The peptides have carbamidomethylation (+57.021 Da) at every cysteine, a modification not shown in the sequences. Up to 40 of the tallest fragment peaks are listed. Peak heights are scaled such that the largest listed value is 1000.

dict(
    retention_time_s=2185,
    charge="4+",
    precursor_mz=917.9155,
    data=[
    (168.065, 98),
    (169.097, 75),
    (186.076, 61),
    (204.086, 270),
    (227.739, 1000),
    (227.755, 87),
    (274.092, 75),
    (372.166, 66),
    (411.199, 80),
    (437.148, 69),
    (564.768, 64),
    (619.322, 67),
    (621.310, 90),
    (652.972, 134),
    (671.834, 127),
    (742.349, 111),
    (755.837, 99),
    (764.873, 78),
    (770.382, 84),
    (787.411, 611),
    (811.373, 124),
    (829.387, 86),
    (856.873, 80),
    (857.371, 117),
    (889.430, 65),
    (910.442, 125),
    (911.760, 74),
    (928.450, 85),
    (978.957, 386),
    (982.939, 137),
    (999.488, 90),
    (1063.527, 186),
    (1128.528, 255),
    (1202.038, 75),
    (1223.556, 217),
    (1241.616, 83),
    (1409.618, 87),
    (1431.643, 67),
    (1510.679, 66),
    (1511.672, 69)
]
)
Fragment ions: y6 (770.38) | y12 (1431.64) | y18++ (978.96) | y18+++ (652.97) | b15++ (856.87) | precursor+++ (1223.56) | b15++ 13C (857.37)
Possible sequences:
  SSCHSLYLYGVGCDLPASGNVTQMSVDHEESLR [toss-up, 60%]
  another sequence or form [toss-up, 40%]

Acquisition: Enzymatic digestion was performed using trypsin. For these spectra the fragmentation method was HCD.